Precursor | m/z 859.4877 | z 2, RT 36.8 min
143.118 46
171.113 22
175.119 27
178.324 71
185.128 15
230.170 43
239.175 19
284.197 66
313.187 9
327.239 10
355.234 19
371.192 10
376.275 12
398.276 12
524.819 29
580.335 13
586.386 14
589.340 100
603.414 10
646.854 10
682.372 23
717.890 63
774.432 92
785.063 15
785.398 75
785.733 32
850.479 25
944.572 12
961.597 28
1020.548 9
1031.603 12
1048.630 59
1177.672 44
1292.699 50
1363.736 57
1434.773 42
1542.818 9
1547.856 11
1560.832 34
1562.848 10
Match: GILAADESTGSIAK[TMT6plex]R (confidence 99%)
Intensity explained: 76%
Cleavages seen: 9 of 14
Neutral mass: 1716.961 Da
Stretches of unproven order: G1-I2, T9-I12, A13-K14
Peak identities: 143.12 -> a2 | 171.11 -> b2 | 175.12 -> y1 | 185.13 -> internal LA | 230.17 -> whole tag | 284.20 -> b3 | 327.24 -> a4 | 355.23 -> b4 | 371.19 -> internal LAAD | 524.82 -> y8++ | 580.34 -> y9-H2O++ | 586.39 -> y3-NH3 | 589.34 -> y9++ | 603.41 -> y3 | 646.85 -> y10++ | 682.37 -> y11++ | 717.89 -> y12++ | 774.43 -> y13++ | 850.48 -> precursor-H2O++ | 944.57 -> y7-NH3 | 961.60 -> y7 | 1031.60 -> y8-NH3 | 1048.63 -> y8 | 1177.67 -> y9 | 1292.70 -> y10 | 1363.74 -> y11 | 1434.77 -> y12 | 1547.86 -> y13

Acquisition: Sample origin: Mus musculus. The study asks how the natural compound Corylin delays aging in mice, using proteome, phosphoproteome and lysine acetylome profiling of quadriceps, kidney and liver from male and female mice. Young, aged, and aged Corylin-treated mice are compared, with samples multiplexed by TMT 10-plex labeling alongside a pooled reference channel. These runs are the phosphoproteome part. Sample conditions: strain: C57BL/6J; material: quadriceps muscle; extract: TiO2 phosphopeptide enrichment (acetyl-lysine flow-through); sex: male; mixed groups: young, aged, aged + Corylin, pooled reference. Digest: trypsin. Instrument: Orbitrap Fusion Lumos.